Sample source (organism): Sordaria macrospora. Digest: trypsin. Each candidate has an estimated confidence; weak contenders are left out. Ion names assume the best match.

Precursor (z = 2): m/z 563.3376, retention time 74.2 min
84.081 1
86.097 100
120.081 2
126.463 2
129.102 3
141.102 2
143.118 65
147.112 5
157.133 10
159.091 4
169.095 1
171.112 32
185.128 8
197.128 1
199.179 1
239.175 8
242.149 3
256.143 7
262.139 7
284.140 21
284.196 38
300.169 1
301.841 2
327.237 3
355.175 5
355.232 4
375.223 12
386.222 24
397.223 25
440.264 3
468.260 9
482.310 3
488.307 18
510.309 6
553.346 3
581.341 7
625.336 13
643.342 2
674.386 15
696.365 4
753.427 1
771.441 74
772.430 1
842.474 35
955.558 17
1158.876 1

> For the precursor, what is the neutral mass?
1124.661 Da, which is the difference m/z − 1.00728 multiplied by 2.

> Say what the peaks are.
147.112 y1, 262.139 y2, 375.223 y3, 488.307 y4, 674.386 y5, 771.441 y6, 386.222 y6++, 842.474 y7, 955.558 y8, 171.112 b2, 284.196 b3, 355.232 b4, 129.102 y1-H2O, 753.427 y6-H2O, 143.118 a2, 327.237 a4, 141.102 internal AP-CO, 157.133 internal IA-CO, 169.095 internal AP, 185.128 internal IA, 256.143 internal PW-CO, 284.140 internal PW, 300.169 internal WL, 355.175 internal APW, 397.223 internal PWL, 468.260 internal IAPW, 510.309 internal PWLL, 625.336 internal PWLLD, 84.081 immonium K-NH3, 86.097 immonium L/I, 159.091 immonium W

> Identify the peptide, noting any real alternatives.
GIIAPWLLDK
Posterior probability: 0.99
Not ruled out: none close